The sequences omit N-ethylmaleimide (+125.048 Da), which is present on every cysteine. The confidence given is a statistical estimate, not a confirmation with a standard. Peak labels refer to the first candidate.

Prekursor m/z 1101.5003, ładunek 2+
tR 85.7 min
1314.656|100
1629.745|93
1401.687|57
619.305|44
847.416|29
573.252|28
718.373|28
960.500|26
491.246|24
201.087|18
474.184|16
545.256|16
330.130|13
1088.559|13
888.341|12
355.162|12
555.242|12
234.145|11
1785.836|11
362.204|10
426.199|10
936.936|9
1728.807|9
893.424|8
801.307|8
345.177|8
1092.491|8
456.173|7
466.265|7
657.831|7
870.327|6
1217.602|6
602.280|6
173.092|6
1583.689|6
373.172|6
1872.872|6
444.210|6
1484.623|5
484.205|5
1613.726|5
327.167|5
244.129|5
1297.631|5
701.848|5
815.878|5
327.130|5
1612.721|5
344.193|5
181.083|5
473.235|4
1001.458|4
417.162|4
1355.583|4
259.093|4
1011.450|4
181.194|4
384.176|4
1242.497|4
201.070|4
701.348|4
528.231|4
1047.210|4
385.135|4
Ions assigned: 173.09 = a2+, 201.09 = b2+, 234.15 = y2+, 244.13 = internal SGV, 259.09 = internal EE, 330.13 = b3+, 344.19 = y3-H2O+, 345.18 = y3-NH3+, 355.16 = internal PEQ, 362.20 = y3+, 373.17 = internal ESGV, 417.16 = b4+, 456.17 = b5-H2O+, 473.24 = y4-H2O+, 474.18 = b5+, 491.25 = y4+, 545.26 = a6+, 555.24 = b6-H2O+, 573.25 = b6+, 602.28 = y5-NH3+, 619.31 = y5+, 657.83 = y11++, 701.35 = y12++, 701.85 = y12++ isotope, 718.37 = y6+, 801.31 = b7+, 847.42 = y7+, 870.33 = b8-H2O+, 888.34 = b8+, 893.42 = y15++, 936.94 = y16++, 960.50 = y8+, 1001.46 = y17++, 1088.56 = y9+, 1092.49 = parent-H2O++, 1217.60 = y10+, 1242.50 = b11+, 1297.63 = y11-NH3+, 1314.66 = y11+, 1355.58 = b12+, 1401.69 = y12+, 1484.62 = b13+, 1583.69 = b14+, 1612.72 = y13-NH3+, 1613.73 = y13-NH3+ isotope, 1629.75 = y13+, 1728.81 = y14+, 1785.84 = y15+, 1872.87 = y16+
Sequence: AEESGVCSPEQLEVQEQSK, firm
Precursor mass error: +3.0 ppm
Explained intensity: 91%
Backbone bonds with an ion: 16 of 18
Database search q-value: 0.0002
Source protein: Protein misato (mst, O01939)
Protein positions: 113-131
Taxon: Drosophila melanogaster
Order not shown by the fragments: A1-E2, S18-K19

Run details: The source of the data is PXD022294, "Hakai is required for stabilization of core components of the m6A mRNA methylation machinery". The specimen is from Drosophila melanogaster. Conditions of this sample: strain: S2R+; material: cells; silac mix: Hakai knockdown (heavy) vs lacZ control knockdown (light), forward. Peptides were generated by digestion with trypsin. Spectra were recorded on Q Exactive Plus using HCD fragmentation.